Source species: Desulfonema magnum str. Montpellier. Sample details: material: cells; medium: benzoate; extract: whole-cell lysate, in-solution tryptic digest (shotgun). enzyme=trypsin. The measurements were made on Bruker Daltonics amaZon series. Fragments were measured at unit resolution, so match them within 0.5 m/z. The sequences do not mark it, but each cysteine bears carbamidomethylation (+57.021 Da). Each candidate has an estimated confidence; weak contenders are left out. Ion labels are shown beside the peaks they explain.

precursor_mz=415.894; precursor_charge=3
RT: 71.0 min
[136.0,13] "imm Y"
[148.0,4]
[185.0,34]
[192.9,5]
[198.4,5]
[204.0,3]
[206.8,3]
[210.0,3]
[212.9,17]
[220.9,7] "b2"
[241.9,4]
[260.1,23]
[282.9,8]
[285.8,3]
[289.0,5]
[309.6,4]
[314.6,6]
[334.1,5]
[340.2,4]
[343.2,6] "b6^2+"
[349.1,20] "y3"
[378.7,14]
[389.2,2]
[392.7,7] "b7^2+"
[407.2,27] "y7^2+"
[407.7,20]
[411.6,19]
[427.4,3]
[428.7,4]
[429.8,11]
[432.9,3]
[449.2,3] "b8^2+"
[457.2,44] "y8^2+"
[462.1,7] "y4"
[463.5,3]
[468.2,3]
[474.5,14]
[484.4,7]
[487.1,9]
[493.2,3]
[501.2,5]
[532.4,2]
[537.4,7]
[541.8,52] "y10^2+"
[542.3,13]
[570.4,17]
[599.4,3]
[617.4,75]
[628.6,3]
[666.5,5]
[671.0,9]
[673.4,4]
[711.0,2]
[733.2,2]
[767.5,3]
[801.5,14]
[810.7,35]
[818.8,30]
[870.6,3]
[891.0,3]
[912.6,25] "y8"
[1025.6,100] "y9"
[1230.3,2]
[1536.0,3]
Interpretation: YGLVDHVISSR
Estimated confidence: 99%
Theoretical neutral mass: 1244.6513 Da
Intensity explained: 39%
Backbone bonds with an ion: 7 of 10
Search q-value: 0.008
Precursor neutral mass: 1244.660 Da